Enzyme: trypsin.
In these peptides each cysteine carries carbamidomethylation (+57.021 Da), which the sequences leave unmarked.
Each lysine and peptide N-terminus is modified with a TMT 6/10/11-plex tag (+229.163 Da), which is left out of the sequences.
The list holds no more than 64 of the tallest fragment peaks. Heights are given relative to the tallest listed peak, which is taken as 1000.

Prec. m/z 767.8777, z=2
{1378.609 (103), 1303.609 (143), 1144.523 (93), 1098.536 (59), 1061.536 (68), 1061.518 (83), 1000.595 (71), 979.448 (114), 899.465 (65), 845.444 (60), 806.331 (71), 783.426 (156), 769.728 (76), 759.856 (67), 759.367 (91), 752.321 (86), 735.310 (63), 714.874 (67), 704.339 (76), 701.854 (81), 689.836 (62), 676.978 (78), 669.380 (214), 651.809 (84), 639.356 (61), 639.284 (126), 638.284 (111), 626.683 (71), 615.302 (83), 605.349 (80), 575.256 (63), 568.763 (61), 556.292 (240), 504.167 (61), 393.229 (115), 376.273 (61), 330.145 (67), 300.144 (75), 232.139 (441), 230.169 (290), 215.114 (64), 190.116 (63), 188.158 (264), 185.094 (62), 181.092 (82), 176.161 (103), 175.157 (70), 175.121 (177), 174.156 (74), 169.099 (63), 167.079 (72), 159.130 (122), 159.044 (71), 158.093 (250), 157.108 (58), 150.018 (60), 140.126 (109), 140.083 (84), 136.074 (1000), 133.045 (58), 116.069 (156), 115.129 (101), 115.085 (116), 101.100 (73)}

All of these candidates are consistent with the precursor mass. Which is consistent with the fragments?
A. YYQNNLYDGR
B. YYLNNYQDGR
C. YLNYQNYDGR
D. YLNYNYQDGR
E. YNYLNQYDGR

The answer is B, YYLNNYQDGR.

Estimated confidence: 99%
Interpreted peaks: 136.07 -> immonium Y, 232.14 -> y2, 230.17 -> intact tag, 158.09 -> y1-NH3, 556.29 -> b2, 669.38 -> b3, 175.12 -> y1, 783.43 -> b4, 1303.61 -> b8, 393.23 -> b1, 979.45 -> y8, 638.28 -> y5, 759.37 -> precursor-NH3 2+, 752.32 -> y6, 330.15 -> y3-NH3, 215.11 -> y2-NH3, 735.31 -> y6-NH3, 157.11 -> y1-H2O